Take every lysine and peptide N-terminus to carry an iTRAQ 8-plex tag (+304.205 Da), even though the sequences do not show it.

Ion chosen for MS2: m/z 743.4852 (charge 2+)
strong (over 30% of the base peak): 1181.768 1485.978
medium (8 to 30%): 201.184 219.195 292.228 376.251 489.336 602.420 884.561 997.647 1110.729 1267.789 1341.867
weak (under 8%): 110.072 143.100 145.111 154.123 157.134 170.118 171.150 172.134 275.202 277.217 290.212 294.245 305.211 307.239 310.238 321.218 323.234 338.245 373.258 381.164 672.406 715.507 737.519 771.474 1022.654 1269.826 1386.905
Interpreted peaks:
- 373.258: y3
- 376.251: b1
- 489.336: b2
- 602.420: b3
- 672.406: y6
- 715.507: b4
- 771.474: y7
- 884.561: y8
- 997.647: y9
- 1110.729: y10
- 1269.826: b9
- 1485.978: precursor
Top hit: ALILVGLERVV (confident)
Mods: only the fixed ones | Error: -2.6 ppm | Cleavages seen: 7 of 10 | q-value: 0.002 | Source protein: Collagen alpha-3(VI) chain (COL6A3, P12111) | Position in protein: 1976-1986 | Neutral mass: 1484.956 Da | Peptide ends: one end was not made by the enzyme | Order taken from the database: G6-E8

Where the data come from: Sampled organism(s): Homo sapiens. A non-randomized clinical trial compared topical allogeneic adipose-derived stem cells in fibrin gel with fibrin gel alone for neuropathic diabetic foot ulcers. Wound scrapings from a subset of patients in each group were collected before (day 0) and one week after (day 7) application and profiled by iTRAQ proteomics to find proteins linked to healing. Protein cleavage by trypsin. Mass spectrometer: Q Exactive. Fragment m/z values are singly charged equivalents where a charge could be assigned, and as recorded otherwise.